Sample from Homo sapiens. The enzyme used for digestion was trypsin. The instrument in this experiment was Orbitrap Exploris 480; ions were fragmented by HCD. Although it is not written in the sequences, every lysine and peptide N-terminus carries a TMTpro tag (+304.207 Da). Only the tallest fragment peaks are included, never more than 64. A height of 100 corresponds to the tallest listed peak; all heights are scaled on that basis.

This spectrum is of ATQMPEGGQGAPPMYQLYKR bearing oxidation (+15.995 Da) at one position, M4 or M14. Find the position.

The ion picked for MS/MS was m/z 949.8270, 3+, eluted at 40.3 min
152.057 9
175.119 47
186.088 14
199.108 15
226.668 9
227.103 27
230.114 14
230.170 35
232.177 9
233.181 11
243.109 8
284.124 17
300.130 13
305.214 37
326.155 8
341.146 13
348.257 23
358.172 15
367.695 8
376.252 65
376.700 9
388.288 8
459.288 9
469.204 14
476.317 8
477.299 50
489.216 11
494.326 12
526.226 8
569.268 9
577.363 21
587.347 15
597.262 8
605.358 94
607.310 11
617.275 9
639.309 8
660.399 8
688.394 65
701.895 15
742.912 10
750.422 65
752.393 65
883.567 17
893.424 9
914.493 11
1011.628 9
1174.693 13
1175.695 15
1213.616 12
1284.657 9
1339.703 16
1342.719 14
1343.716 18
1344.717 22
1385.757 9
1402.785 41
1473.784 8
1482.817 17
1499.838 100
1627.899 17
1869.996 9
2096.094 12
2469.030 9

The modified site is M4, giving ATQM(+15.99)PEGGQGAPPMYQLYKR. y9++ at 750.422, b4 at 752.393 and y9 at 1499.838: consistent with M4, not with M14.

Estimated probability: 0.99
What each peak is: {"175.119": "y1", "883.567": "y4", "1011.628": "y5", "1174.693": "y6", "1402.785": "y8", "701.895": "y8++", "1499.838": "y9", "750.422": "y9++", "1627.899": "y11", "1869.996": "y14", "2096.094": "y16", "376.252": "b1", "477.299": "b2", "605.358": "b3", "752.393": "b4", "1385.757": "y8-NH3", "1482.817": "y9-NH3", "459.288": "b2-H2O", "587.347": "b3-H2O", "688.394": "b4-CH4SO", "914.493": "b6-CH4SO", "1213.616": "b10-CH4SO", "1284.657": "b11-CH4SO", "348.257": "a1", "577.363": "a3", "186.088": "int(GQ)", "199.108": "int(PE-CO)", "227.103": "int(PE)", "230.114": "int(TQ)", "243.109": "int(GGQ)", "284.124": "int(PEG)", "300.130": "int(GGQG)", "326.155": "int(PPM)", "341.146": "int(PEGG)", "469.204": "int(PEGGQ)", "489.216": "int(PPMY)", "526.226": "int(PEGGQG)", "617.275": "int(PPMYQ)", "305.214": "intact tag", "1175.695": "y6 isotope"}